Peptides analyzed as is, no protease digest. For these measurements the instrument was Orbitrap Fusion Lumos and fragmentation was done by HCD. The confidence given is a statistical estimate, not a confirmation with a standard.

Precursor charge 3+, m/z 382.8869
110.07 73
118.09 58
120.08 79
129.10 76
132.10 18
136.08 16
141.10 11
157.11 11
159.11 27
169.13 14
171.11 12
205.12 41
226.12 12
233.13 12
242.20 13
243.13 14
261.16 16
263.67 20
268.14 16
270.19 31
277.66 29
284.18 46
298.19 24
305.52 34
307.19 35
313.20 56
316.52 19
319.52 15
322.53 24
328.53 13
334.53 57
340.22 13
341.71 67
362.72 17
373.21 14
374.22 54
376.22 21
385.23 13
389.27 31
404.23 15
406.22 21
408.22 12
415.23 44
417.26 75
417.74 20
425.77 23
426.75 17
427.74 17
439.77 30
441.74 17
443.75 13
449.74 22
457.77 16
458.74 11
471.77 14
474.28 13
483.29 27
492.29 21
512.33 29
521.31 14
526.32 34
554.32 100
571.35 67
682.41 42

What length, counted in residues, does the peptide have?
9 residues long.

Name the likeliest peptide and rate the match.
RLFHKM[Oxidation]LSV (very strong)

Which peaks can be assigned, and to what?
110.07 imm(H), 118.09 y1, 120.08 imm(F), 205.12 y2, 242.20 a2, 270.19 b2, 277.66 b4^2, 341.71 b5^2, 389.27 a3, 406.22 b6-18^2, 415.23 b6^2, 417.26 b3, 471.77 b7^2, 526.32 a4, 554.32 b4, 682.41 b5

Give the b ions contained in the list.
b2, b3, b4, b5, b6 and b7.